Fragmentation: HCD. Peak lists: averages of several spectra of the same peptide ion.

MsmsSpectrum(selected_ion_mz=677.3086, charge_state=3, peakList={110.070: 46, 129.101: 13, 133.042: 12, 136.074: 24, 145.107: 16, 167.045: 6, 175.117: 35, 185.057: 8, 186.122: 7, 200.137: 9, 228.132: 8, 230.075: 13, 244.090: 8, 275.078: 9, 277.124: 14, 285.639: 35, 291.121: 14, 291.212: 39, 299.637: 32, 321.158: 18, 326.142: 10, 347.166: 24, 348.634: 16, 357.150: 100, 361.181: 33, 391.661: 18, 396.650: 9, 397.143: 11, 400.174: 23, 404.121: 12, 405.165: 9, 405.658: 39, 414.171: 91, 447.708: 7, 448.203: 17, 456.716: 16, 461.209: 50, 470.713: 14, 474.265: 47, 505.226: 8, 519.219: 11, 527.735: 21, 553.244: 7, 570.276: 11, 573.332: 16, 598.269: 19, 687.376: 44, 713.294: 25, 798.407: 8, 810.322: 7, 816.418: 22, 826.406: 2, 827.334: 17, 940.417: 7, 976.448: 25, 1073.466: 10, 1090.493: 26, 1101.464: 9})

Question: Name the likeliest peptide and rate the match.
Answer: [iTRAQ4plex]-SDNHDNINC[Carbamidomethyl]ENVIGER
Confidence in the match: high, 99%
Lower-ranked matches: n/a

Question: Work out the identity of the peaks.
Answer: H immonium (110.070) | C(cam) immonium (133.042) | tag ion (145.107) | y1 (175.117) | int. NI-CO (200.137) | int. NI (228.132) | int. DN (230.075) | int. EN (244.090) | int. NC[Carbamidomethyl] (275.078) | b4-NH3^2+ (291.121) | b4^2+ (299.637) | b2 (347.166) | b5-NH3^2+ (348.634) | b5^2+ (357.150) | y3 (361.181) | int. NC[Carbamidomethyl]E (404.121) | b6-H2O^2+ (405.165) | b6-NH3^2+ (405.658) | b6^2+ (414.171) | b3 (461.209) | b7^2+ (470.713) | y4 (474.265) | b8-NH3^2+ (519.219) | b8^2+ (527.735) | a4 (570.276) | y5 (573.332) | b4 (598.269) | y6 (687.376) | b5 (713.294) | y7-H2O (798.407) | y7 (816.418) | b6 (827.334) | b7 (940.417) | y8 (976.448) | y9-NH3 (1073.466) | y9 (1090.493)

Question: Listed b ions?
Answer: b2, b3, b4, b5, b6, b7 and b8.

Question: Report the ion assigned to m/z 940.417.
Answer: Identity of m/z 940.417: b7 - the first 7 residues (SDNHDNI), charge 1+.

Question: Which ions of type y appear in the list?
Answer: y1, y3, y4, y5, y6, y7, y8 and y9.